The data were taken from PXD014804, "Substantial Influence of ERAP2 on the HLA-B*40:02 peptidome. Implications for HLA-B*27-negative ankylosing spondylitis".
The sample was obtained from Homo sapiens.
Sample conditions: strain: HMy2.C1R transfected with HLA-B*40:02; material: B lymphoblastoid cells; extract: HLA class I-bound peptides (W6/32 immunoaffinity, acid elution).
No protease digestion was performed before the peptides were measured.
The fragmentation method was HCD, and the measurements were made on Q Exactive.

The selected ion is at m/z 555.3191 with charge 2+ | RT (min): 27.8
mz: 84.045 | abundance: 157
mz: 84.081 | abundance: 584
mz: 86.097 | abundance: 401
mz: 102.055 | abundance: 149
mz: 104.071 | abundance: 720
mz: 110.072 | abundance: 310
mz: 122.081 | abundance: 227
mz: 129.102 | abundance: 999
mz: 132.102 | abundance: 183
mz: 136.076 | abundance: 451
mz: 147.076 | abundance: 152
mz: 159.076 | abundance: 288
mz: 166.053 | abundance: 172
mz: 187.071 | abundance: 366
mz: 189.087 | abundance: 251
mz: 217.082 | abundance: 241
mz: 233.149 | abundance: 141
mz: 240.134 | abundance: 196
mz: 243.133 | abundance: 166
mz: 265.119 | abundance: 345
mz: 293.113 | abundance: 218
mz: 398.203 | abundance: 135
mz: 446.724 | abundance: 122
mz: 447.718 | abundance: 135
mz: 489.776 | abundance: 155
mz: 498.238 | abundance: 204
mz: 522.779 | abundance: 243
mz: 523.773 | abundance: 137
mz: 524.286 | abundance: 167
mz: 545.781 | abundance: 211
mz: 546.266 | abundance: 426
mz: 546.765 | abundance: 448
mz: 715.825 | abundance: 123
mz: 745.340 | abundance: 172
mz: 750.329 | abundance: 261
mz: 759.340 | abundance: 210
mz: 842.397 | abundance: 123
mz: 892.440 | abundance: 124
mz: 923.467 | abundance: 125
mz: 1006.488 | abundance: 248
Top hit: KEVLNKHEL, probability 85%
Mods: none
Molecular formula: C49H84N14O15
Error: -0.4 ppm
Explained intensity: 23%
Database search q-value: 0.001
Organism: Homo sapiens
Neutral mass: 1108.624 Da
Ions assigned: 84.045 -> imm E-H2O, 84.081 -> imm K-NH3, 86.097 -> imm L/I, 102.055 -> imm E, 110.072 -> imm H, 132.102 -> y1, 240.134 -> b2-H2O, 243.133 -> y2-H2O, 398.203 -> y3, 489.776 -> b8(2+)